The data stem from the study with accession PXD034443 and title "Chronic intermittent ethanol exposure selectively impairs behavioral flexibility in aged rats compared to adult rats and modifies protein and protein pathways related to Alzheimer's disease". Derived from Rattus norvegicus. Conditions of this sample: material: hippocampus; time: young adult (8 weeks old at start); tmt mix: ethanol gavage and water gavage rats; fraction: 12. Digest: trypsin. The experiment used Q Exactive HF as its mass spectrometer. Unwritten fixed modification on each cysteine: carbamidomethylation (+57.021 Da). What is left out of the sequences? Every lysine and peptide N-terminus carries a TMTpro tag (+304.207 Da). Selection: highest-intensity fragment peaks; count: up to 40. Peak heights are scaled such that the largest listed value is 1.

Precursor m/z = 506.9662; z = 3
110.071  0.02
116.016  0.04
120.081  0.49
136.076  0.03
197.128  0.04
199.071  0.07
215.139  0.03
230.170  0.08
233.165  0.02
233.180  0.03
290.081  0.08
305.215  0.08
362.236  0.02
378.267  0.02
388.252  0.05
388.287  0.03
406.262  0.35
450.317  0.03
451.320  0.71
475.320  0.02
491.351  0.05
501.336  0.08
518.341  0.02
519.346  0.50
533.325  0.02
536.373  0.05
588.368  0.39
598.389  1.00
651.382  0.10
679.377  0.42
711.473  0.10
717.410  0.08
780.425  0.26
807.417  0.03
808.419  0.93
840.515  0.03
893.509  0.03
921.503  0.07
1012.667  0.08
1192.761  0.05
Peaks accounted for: 451.320 y1 +K, 598.389 y2 +F, 711.473 y3 +I, 840.515 y4 +E, 406.262 b1 +T, 519.346 b2 +L, 679.377 b3 +C, 808.419 b4 +E, 921.503 b5 +I, 501.336 b2-H2O, 378.267 a1, 491.351 a2, 651.382 a3, 780.425 a4, 893.509 a5, 290.081 internal CE, 120.081 imm(F), 305.215 cleaved tag
Match: TLCEIFK (near certain)
PTMs: only the fixed ones
Theoretical neutral mass: 1517.8773 Da
Intensity explained: 81%
Measured neutral mass: 1517.877 Da